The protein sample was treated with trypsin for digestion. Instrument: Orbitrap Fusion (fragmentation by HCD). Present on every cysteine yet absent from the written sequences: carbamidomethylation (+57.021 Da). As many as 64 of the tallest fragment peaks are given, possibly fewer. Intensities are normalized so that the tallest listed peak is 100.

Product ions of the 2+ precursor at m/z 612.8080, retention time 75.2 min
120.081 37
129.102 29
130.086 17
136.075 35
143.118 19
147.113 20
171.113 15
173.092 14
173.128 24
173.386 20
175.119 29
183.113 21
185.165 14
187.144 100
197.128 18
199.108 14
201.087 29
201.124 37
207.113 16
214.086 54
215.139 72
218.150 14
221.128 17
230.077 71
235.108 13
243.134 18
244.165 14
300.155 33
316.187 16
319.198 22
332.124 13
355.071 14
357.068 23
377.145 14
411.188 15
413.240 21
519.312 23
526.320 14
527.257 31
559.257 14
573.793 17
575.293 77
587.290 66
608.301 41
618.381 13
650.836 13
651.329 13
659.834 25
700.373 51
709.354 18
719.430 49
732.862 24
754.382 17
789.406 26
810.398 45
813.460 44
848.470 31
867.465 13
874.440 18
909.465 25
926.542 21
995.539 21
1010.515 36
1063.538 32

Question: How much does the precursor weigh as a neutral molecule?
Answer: The m/z less the proton mass (1.00728), all multiplied by 2, is 1223.601 Da.

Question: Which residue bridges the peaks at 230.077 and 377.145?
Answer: Gap: 147.068 | Match: phenylalanine (F) | Residue mass: 147.068

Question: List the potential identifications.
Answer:
1) DNFETVTVTAK (prob. 99%)

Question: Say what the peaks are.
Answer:
mz,ion
120.081,Imm-F
129.102,y1-H2O
130.086,y1-NH3
147.113,y1
201.124,y2-NH3
218.150,y2
230.077,b2
319.198,y3
377.145,b3
519.312,y5
618.381,y6
719.430,y7
848.470,y8
995.539,y9

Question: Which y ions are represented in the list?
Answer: y1, y2, y3, y5, y6, y7, y8 and y9.

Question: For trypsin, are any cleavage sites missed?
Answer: Missed cleavages: none.

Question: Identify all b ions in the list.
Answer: b2 and b3.